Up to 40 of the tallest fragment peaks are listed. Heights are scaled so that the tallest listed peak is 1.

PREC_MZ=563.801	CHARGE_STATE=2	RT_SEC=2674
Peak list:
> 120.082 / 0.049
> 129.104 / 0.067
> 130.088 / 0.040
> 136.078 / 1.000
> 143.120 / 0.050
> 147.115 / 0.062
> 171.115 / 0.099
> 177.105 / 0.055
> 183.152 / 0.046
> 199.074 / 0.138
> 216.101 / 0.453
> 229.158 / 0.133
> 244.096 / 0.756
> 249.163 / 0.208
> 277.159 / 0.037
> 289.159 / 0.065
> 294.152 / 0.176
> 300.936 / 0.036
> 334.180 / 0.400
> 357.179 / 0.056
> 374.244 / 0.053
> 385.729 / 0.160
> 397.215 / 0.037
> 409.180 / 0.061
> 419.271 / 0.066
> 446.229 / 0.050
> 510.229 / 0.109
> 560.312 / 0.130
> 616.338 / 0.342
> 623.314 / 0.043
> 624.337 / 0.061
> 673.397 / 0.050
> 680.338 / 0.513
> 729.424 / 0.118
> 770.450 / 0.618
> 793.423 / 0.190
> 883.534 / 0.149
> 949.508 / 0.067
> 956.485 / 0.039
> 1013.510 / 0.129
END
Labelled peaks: 147.115 y1 | 294.152 y2 | 409.180 y3 | 510.229 y4 | 623.314 y5 | 680.338 y6 | 793.423 y7 | 397.215 y7++ | 956.485 y8 | 1013.510 y9 | 171.115 b2 | 334.180 b3 | 129.104 y1-H2O | 130.088 y1-NH3 | 446.229 y4-CH4SO | 616.338 y6-CH4SO | 729.424 y7-CH4SO | 949.508 y9-CH4SO | 143.120 a2 | 249.163 internal YI-CO | 277.159 internal YI | 136.078 imm Y
First choice: LGYIGLTDM[Oxidation]K (prob. 0.99)
Modifications: oxidation on M9
Observed mass: 1125.587 Da
Order not shown by the fragments: none

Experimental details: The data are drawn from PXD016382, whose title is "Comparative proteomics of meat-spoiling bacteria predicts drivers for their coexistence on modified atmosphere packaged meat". Experimental condition: material: bacterial cells; medium: meat simulation medium; time: exponential growth phase. The protease used was trypsin. The spectra come from Q Exactive HF-X, and fragmentation was by HCD.